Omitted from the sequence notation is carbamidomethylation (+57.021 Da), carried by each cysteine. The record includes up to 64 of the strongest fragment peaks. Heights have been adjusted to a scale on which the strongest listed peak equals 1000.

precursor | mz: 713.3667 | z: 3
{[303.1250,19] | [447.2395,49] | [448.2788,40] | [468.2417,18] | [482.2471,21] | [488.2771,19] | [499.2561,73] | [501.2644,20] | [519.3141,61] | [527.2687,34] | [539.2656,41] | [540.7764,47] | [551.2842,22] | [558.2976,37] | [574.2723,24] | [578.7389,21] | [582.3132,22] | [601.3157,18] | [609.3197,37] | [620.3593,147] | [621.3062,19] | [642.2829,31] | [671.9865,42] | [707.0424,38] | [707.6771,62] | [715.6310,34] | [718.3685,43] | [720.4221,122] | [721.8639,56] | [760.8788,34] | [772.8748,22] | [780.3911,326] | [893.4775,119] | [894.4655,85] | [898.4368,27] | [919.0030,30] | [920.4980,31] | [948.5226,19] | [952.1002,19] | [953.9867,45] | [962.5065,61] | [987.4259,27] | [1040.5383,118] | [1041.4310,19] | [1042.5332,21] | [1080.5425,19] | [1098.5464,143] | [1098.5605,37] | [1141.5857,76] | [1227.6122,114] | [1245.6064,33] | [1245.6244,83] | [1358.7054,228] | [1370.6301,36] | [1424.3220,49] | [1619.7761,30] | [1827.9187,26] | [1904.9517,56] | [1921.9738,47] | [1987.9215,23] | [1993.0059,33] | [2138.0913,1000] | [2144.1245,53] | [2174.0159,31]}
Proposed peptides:
1) SQSVRPGADVTFICTAK[hydroxyisobutyryl]SK 90%
Elemental formula: C91H152N26O31S
Theoretical neutral mass: 2137.0838 Da
Precursor error: -2.6 ppm
Matched intensity: 62%
Bonds covered: 11 of 18
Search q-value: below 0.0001
Taxon: Mus musculus
Neutral mass: 2137.078 Da
Residues whose order the peaks leave open: S1-S3, V4-R5, P6-D9, S18-K19
Matched peaks: 2138.09 (precursor), 780.39 (y6), 1358.71 (b13), 620.36 (y5), 893.48 (y7), 1040.54 (y8), 1227.61 (b12-H2O), 1245.62 (b12), 1141.59 (y9), 499.26 (b10++), 519.31 (y4), 1904.95 (b17), 447.24 (y7++), 540.78 (b11-H2O++), 448.28 (y3), 1098.56 (b11), 558.30 (b5), 1619.78 (b15), 898.44 (b9), 1080.54 (b11-H2O), 303.13 (b3)

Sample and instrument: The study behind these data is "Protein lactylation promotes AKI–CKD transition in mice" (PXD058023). Sample origin: Mus musculus. Protein cleavage by trypsin. Mass spectrometer: timsTOF Pro. Where isotope peaks gave a fragment's charge, it was converted to its singly charged m/z.